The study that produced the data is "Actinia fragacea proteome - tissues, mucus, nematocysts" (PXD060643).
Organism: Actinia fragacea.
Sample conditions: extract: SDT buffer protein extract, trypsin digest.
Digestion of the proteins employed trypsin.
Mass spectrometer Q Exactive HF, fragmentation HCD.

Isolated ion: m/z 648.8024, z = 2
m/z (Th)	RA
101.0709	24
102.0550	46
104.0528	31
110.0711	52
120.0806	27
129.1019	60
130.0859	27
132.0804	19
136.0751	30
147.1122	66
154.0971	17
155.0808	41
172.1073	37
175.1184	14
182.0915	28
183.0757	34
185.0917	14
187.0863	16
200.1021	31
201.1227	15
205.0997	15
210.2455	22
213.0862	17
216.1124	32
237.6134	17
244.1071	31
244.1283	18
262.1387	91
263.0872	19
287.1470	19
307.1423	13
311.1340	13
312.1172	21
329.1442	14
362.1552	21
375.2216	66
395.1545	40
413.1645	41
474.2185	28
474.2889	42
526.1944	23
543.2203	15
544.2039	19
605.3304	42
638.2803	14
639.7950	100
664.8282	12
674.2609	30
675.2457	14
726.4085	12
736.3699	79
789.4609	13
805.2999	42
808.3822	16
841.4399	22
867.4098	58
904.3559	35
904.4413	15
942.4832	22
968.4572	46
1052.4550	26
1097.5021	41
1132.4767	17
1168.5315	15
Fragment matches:
147.1122: y1 +K
262.1387: y2 +D
375.2216: y3 +I
474.2889: y4 +V
605.3304: y5 +M
736.3699: y6 +M
867.4098: y7 +M
968.4572: y8 +T
1097.5021: y9 +E
1168.5315: y10 +A
200.1021: b2 +QA
329.1442: b3 +E
129.1019: y1-H2O
130.0859: y1-NH3
244.1283: y2-H2O
182.0915: b2-H2O
183.0757: b2-NH3
311.1340: b3-H2O
312.1172: b3-NH3
413.1645: b4-NH3
543.2203: b5-H2O
544.2039: b5-NH3
674.2609: b6-H2O
675.2457: b6-NH3
805.2999: b7-H2O
1132.4767: b10-H2O
101.0709: a1
172.1073: a2
639.7950: precursor-H2O++
263.0872: internal-MM
362.1552: internal-MMV
102.0550: imm. E
104.0528: imm. M
Peptide candidates:
1. QAETMMMVIDK - 99%
Molecular formula: C53H93N13O18S3
Theoretical neutral mass: 1295.5924 Da
Protein: Calcium-binding protein LPS1-alpha-like (LOC116299632, A0A6P8IDD9)
Residues: 342-352
Precursor neutral mass: 1295.590 Da
Residues the ladder does not order: none